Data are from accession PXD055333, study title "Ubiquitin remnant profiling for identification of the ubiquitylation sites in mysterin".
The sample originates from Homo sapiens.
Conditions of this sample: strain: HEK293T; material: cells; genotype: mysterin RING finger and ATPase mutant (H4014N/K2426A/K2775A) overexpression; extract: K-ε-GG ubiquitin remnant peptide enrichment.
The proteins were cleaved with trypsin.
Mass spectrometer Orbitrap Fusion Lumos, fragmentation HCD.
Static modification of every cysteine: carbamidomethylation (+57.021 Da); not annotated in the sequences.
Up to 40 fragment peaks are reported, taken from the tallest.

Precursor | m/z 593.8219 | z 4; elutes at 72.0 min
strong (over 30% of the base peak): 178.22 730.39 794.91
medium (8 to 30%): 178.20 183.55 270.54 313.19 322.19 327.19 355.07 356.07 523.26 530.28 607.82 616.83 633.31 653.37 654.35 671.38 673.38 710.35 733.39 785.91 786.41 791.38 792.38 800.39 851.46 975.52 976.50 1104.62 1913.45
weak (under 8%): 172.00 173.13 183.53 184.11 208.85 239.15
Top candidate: QKVDSLLENLEKIEK(gg)EQSK (confidence 0.75) or QKVDSLLENLEKIEKEQSK(gg) (confidence 0.15)
These differ only in where the modification sits.
Matched peaks (best match): 733.39 -> y5 | 975.52 -> y7 | 616.83 -> y9^2 | 673.38 -> y10^2 | 730.39 -> y11^2 | 794.91 -> y12^2 | 530.28 -> y12^3 | 851.46 -> y13^2 | 671.38 -> b6 | 607.82 -> y9-H2O^2 | 785.91 -> y12-H2O^2 | 786.41 -> y12-NH3^2 | 239.15 -> b2-H2O | 653.37 -> b6-H2O | 654.35 -> b6-NH3 | 327.19 -> b6-H2O^2